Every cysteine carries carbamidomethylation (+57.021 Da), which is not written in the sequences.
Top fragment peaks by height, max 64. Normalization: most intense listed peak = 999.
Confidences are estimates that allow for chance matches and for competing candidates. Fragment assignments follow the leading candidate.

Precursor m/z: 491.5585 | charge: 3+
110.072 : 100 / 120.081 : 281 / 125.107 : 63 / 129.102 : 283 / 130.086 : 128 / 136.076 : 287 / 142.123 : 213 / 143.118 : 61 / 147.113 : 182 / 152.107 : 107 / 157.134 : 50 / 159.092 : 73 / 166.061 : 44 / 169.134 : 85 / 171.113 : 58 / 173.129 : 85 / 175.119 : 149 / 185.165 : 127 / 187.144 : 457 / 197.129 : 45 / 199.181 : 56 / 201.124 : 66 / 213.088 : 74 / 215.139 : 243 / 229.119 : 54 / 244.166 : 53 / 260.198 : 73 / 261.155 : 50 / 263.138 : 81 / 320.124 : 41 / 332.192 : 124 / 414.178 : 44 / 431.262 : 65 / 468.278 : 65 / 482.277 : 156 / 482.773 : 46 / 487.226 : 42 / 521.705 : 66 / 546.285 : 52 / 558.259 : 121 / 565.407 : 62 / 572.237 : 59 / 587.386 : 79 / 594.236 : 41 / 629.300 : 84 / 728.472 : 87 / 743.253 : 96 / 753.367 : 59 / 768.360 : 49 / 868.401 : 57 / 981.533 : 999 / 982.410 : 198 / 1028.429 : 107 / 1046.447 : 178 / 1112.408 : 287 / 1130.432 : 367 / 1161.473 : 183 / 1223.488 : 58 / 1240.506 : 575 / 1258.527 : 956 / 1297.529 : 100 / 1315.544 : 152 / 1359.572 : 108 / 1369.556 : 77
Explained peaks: 147.113: y1 +K, 261.155: y2 +N, 332.192: y3 +A, 431.262: y4 +V, 768.360: y7 +ALD[+37.9469], 1046.447: y9 +YD, 1161.473: y10 +D, 1258.527: y11 +P, 1359.572: y12 +T, 215.139: b2 +LT, 129.102: y1-H2O, 130.086: y1-NH3, 1028.429: y9-H2O, 572.237: y10-H2O^2+, 1240.506: y11-H2O, 197.129: b2-H2O, 187.144: a2, 143.118: int(VA-CO), 171.113: int(VA), 213.088: int(PD), 136.076: imm(Y)
Proposed peptides:
1. LTPDYDALDVANK plus a calcium ion in place of two protons (+37.947 Da), site not determined 0.90
Observed mass: 1471.654 Da

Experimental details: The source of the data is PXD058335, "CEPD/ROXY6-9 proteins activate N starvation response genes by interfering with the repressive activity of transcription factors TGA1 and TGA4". Source organism: Arabidopsis thaliana. Sample conditions: strain: Col-0; material: root; treatment: biotin 150 µM, 1 h; extract: streptavidin pull-down of biotinylated proteins. Proteolysis: trypsin. Instrument for these spectra: Q Exactive HF. Fragment peaks have been charge-reduced to 1+ wherever their charge could be determined.